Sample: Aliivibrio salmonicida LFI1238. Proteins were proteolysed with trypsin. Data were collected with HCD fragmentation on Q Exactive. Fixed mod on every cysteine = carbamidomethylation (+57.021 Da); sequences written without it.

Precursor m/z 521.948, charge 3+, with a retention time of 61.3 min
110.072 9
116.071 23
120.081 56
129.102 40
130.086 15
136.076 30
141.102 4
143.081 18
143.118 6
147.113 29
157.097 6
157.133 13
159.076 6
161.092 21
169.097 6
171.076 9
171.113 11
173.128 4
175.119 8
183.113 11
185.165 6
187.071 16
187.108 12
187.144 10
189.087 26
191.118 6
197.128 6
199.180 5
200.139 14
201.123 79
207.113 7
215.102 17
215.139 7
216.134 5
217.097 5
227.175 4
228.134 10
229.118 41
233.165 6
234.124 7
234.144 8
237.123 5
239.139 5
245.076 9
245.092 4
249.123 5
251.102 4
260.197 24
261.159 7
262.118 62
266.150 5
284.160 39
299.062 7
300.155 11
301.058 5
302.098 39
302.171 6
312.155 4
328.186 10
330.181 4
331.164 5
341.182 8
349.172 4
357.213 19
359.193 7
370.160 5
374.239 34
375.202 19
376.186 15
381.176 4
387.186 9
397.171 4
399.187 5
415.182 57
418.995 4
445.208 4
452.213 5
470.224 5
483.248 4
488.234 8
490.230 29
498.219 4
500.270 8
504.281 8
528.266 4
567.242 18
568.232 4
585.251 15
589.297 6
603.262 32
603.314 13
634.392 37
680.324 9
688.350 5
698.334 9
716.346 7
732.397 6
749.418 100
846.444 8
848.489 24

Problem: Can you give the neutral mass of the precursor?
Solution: 1562.822 Da, found by subtracting 1.00728 from the m/z and multiplying the difference by 3.

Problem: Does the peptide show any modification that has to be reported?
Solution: No modification to report.

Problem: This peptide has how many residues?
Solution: 14 residues in total.

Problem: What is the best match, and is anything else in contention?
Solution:
1. STIGEDIVDIFNIK 99%

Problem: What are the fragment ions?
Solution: 120.081 -> F immonium | 129.102 -> y1-H2O | 130.086 -> y1-NH3 | 147.113 -> y1 | 161.092 -> a2 | 171.076 -> b2-H2O | 189.087 -> b2 | 260.197 -> y2 | 261.159 -> y4++ | 284.160 -> b3-H2O | 300.155 -> IGE internal | 302.098 -> GED internal | 302.171 -> b3 | 328.186 -> DIV internal | 341.182 -> b4-H2O | 357.213 -> y3-NH3 | 359.193 -> b4 | 374.239 -> y3 | 375.202 -> IFN internal | 376.186 -> DIF internal | 415.182 -> IGED internal | 470.224 -> b5-H2O | 488.234 -> b5 | 490.230 -> DIFN internal | 504.281 -> y4-NH3 | 585.251 -> b6-H2O | 603.262 -> b6 | 634.392 -> y5 | 688.350 -> a7 | 698.334 -> b7-H2O | 716.346 -> b7 | 732.397 -> y6-NH3 | 749.418 -> y6 | 848.489 -> y7

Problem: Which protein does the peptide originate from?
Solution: Flavodoxin (fldB, B6EMW7), residues 23 to 36.